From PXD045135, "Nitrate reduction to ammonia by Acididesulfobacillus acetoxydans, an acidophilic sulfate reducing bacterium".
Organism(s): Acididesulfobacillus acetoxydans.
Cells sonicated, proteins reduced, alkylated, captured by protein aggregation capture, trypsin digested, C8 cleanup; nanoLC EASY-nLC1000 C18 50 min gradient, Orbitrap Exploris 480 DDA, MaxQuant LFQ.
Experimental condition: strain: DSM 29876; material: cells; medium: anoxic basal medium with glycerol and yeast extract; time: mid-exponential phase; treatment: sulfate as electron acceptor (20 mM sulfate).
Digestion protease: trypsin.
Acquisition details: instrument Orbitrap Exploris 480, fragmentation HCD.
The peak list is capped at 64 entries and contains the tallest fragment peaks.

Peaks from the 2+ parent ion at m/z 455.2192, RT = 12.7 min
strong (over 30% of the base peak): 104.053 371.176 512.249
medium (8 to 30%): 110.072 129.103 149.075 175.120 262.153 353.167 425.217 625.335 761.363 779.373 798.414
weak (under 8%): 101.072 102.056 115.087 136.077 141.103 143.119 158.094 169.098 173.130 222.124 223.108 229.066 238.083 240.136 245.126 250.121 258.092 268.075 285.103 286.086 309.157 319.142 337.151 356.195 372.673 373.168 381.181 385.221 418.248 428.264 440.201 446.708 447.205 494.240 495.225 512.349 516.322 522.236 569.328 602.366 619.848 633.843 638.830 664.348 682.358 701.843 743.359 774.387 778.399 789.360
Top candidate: unidentified
Observed mass: 908.424 Da